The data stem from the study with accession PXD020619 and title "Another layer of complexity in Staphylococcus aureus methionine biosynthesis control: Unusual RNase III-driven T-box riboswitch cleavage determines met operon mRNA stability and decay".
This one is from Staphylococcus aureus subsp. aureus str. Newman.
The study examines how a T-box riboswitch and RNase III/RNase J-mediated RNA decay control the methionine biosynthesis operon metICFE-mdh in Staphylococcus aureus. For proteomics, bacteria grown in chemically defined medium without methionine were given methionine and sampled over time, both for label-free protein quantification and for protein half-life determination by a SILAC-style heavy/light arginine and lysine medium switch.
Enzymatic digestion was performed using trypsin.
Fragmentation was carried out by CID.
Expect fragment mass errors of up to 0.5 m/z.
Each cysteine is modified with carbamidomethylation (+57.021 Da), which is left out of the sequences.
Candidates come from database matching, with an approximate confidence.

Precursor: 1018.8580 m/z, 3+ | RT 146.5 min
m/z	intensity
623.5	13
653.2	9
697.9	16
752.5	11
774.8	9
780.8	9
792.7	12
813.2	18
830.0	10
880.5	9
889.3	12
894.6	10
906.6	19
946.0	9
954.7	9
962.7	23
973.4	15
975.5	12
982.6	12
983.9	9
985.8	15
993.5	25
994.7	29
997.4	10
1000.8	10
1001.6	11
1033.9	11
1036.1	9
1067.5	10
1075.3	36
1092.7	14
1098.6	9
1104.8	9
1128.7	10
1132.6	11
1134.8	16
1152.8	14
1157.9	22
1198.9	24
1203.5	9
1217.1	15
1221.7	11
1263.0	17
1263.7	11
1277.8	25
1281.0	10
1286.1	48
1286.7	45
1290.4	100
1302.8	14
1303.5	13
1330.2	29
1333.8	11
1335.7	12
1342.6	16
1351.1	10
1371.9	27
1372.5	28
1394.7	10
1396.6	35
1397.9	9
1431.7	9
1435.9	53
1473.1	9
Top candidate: AIVISPGPGNPDDYPILNEVLEQFYQR[Label:13C(6)15N(4)]
Certainty: fairly high
Other candidates: n/a
Molecular formula: C133[13C]6H210N30[15N]4O43
Monoisotopic mass: 3053.5374 Da
Share of listed intensity explained: 40%
Protein match: Para-aminobenzoate synthase component II (pabA, A0A0H3K6Q7)
Location: 47-73
Protein's organism: Staphylococcus aureus
What each peak is: 623.5 (y4), 880.5 (y6), 993.5 (y7), 1092.7 (y8), 1221.7 (y9), 1335.7 (y10), 830.0 (y13 2+), 1075.3 (y17 2+), 1286.1 (y22 2+), 906.6 (b10), 1396.6 (b14), 1152.8 (b22 2+), 1290.4 (b24 2+), 1371.9 (b25 2+), 1431.7 (y11-NH3), 975.5 (y7-H2O or a11), 1435.9 (y25 2+ or b26 2+)